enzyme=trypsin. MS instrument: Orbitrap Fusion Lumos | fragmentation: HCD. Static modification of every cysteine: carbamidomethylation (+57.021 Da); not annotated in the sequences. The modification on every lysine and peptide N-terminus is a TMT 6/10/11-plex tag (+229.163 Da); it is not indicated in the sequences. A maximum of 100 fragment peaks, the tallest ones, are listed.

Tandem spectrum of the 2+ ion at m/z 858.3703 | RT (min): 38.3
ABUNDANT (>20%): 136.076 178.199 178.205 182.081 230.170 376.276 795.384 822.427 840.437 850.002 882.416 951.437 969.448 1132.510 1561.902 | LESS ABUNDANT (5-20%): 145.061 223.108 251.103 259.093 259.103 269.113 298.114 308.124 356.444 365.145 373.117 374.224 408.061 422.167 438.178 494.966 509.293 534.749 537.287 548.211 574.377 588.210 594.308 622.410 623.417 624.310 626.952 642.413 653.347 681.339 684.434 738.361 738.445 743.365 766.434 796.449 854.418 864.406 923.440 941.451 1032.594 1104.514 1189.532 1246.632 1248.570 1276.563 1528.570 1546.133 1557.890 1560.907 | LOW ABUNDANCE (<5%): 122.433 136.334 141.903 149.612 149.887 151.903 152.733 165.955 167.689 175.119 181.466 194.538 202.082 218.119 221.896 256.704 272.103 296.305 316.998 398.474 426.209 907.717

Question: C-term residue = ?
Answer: Tyrosine [Y].

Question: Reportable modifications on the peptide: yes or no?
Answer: No, there is none to report.

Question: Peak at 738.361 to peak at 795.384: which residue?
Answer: Delta = 57.023; match: glycine (G) (residue mass 57.021).

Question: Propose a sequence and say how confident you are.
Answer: GSYGSGGSSYGSGGGSY
How sure: 0.99

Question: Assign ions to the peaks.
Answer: immonium Y (136.076) | y1 (182.081) | GSG internal (202.082) | tag ion (230.170) | y2-18 (251.103) | GSGG internal (259.103) | y2 (269.113) | y3-18 (308.124) | y4-18 (365.145) | b2 (374.224) | y5-18 (422.167) | a3 (509.293) | b3 (537.287) | b4 (594.308) | a5 (653.347) | b5 (681.339) | b6 (738.361) | b7 (795.384) | a8 (854.418) | b8-18 (864.406) | b8 (882.416) | a9 (941.451) | b9-18 (951.437) | b9 (969.448) | a10 (1104.514) | b10 (1132.510) | b11 (1189.532) | a12 (1248.570) | b12 (1276.563)

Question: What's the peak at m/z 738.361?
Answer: Peak m/z 738.361 -> b6: the first 6 residues (GSYGSG), charge 1+.